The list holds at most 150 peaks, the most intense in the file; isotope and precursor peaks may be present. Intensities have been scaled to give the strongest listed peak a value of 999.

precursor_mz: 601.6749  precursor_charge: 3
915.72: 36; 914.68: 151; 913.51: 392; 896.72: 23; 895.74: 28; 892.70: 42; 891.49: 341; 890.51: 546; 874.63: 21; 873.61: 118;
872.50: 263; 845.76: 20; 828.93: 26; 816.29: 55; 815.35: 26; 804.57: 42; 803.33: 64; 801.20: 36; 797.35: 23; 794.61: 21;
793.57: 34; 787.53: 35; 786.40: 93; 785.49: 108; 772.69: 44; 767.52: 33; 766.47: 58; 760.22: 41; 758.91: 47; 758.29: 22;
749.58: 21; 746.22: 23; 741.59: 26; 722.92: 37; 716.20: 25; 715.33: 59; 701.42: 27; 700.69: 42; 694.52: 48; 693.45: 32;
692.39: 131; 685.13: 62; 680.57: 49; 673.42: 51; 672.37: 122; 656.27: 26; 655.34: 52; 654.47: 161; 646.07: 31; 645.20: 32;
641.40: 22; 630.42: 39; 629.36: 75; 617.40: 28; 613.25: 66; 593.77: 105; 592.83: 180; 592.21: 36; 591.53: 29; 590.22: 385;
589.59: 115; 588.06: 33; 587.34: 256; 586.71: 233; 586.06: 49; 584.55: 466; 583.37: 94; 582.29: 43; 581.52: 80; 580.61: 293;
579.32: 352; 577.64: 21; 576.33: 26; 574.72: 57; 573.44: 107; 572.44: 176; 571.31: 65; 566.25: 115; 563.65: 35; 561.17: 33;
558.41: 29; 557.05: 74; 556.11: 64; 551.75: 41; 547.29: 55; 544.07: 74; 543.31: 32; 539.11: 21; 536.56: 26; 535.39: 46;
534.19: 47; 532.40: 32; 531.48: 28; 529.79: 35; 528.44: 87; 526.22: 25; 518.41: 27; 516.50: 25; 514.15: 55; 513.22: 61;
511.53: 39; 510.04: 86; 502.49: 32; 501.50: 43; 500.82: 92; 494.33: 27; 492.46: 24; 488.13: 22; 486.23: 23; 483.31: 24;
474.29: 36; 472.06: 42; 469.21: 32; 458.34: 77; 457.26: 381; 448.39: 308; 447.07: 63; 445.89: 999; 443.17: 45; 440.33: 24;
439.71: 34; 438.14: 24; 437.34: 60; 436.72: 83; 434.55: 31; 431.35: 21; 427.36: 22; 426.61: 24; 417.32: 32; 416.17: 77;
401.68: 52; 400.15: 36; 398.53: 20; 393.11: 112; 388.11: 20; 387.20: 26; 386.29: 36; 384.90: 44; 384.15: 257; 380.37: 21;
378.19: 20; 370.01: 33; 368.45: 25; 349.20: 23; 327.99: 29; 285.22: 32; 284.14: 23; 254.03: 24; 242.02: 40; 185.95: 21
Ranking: {"[+57.0215]-KVTQGTLQPTLYQIR": "60%", "other": "40%"}
Observed mass: 1802.003 Da
Peak labels: 445.89: y7^2+, 890.51: y7, 913.51: b8, 457.26: b8^2+, 579.32: y4, 891.49: y7 13C, 448.39: b8-18^2+, 872.50: y7-18, 914.68: b8 13C, 692.39: y5, 672.37: b6, 873.61: y7-18 13C, 566.25: y9^2+, 393.11: b7^2+, 785.49: b7, 500.82: y8-18^2+, 510.04: y8^2+, 436.72: y7-18^2+, 571.31: b5, 673.42: b6 13C, 386.29: b3, 285.22: b2, 693.45: y5 13C

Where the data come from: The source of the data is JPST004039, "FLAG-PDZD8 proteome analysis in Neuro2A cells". Organism(s): Mus musculus. Sample conditions: strain: Neuro2A; material: cells; extract: anti-FLAG immunoprecipitate. For digestion, trypsin was used. Acquisition was done on LTQ Orbitrap. Expect fragment mass errors of up to 0.5 m/z.